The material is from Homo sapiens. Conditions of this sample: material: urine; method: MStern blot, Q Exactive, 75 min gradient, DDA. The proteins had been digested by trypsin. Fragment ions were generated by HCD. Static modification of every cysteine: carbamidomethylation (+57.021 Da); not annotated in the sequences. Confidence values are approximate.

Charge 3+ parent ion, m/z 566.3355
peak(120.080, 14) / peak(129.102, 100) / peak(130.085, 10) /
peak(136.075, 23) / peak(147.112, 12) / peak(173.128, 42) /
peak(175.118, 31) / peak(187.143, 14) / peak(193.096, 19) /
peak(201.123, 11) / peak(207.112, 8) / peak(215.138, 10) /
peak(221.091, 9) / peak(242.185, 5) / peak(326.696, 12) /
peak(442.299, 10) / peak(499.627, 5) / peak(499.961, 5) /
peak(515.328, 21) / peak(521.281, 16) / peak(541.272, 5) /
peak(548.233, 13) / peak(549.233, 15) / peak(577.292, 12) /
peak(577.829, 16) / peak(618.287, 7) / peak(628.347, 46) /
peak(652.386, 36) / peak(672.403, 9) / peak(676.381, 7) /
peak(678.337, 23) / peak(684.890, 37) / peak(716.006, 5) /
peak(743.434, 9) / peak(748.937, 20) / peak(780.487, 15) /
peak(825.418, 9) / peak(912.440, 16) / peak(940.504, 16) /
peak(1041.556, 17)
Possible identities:
* SLKLTLTCKHQLVR (high, 99%)
PTMs: only the fixed ones
Calculated mass: 1695.9818 Da
Share of listed intensity explained: 55%
Cleavages seen: 10 of 13
Source protein: Cysteine-rich secretory protein 3 (CRISP3, P54108)
Residues: 218-231
Organism: Homo sapiens
Precursor neutral mass: 1695.985 Da
Order not shown by the fragments: S1-L2, Q11-V13
Ion assignments:
ion	m/z
y1	175.118
y4	515.328
y5	652.386
y5++	326.696
y6	780.487
y7	940.504
y8	1041.556
y8++	521.281
y9++	577.829
y10++	628.347
y11++	684.890
y12++	748.937
y12+++	499.627
b2	201.123
b4	442.299
y11-NH3++	676.381
a2	173.128
internal LT-CO	187.143
internal LT	215.138
internal LK	242.185
y12+++ M+1	499.961